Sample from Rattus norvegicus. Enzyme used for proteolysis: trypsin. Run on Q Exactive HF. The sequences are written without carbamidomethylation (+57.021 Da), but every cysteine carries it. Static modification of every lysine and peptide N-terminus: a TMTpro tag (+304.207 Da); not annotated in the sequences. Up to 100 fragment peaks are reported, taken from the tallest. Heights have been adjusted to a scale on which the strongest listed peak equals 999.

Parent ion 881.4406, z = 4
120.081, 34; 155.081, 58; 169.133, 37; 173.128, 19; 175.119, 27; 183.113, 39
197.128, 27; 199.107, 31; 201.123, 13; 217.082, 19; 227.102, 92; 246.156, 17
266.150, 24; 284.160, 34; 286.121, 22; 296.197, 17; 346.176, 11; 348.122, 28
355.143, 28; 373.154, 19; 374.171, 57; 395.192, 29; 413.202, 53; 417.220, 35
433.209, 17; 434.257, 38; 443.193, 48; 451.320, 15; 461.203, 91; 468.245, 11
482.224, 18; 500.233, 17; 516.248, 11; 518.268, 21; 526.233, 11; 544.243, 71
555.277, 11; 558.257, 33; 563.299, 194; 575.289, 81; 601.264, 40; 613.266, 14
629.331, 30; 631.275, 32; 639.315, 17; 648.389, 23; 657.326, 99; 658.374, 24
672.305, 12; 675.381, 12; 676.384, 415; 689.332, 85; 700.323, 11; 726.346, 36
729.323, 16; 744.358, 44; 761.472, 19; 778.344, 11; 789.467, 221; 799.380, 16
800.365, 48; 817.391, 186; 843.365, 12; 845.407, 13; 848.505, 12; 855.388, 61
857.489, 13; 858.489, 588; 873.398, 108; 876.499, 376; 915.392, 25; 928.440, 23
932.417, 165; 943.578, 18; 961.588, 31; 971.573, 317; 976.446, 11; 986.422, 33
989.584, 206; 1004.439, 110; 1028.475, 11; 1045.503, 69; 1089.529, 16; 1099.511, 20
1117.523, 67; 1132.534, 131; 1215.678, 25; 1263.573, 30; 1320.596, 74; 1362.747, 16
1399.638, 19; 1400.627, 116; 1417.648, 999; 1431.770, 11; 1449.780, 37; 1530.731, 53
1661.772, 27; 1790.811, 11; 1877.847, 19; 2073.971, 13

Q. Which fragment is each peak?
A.
175.119,y1 +R
246.156,y2 +A
417.220,y4 +GN
518.268,y5 +T
575.289,y6 +G
689.332,y7 +N
817.391,y8 +Q
932.417,y9 +D
1045.503,y10 +L
1132.534,y11 +S
1263.573,y12 +M
1320.596,y13 +G
1417.648,y14 +P
1530.731,y15 +I
1661.772,y16 +M
1790.811,y17 +E
1877.847,y18 +S
2073.971,y20 +PV
434.257,b1 +E
563.299,b2 +E
676.384,b3 +L
789.467,b4 +I
876.499,b5 +S
989.584,b6 +I
1215.678,b8 +PE
1362.747,b9 +F
1449.780,b10 +S
558.257,y6-NH3
672.305,y7-NH3
799.380,y8-H2O
800.365,y8-NH3
915.392,y9-NH3
1028.475,y10-NH3
1399.638,y14-H2O
1400.627,y14-NH3
700.323,y14-H2O²⁺
658.374,b3-H2O
858.489,b5-H2O
971.573,b6-H2O
1431.770,b10-H2O
648.389,a3
761.472,a4
848.505,a5
961.588,a6
155.081,int(PG)
169.133,int(PV-CO)
173.128,int(IS-CO)
183.113,int(IS-H2O)
197.128,int(PV)
199.107,int(PE-CO)
201.123,int(IS)
217.082,int(SE)
227.102,int(PE)
266.150,int(SPV-H2O)
284.160,int(SPV)
286.121,int(PGM)
348.122,int(SEM)
373.154,int(PGMS)
374.171,int(PEF)
413.202,int(PVSE)
461.203,int(PEFS)
544.243,int(PVSEM)
601.264,int(PGMSLD)
657.326,int(PEFSPV)
120.081,imm(F)

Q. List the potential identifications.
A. EELISIPEFSPVSEMIPGMSLDQNGTGNAR
Confidence: secure

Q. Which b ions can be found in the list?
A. b1, b2, b3, b4, b5, b6, b8, b9 and b10.

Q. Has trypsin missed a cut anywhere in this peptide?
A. No.

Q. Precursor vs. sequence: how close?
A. The m/z calculates to 881.4408, so the error is -0.3 ppm.

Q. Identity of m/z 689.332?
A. m/z 689.332: y7, the last 7 residues (NGTGNAR), charge 1+.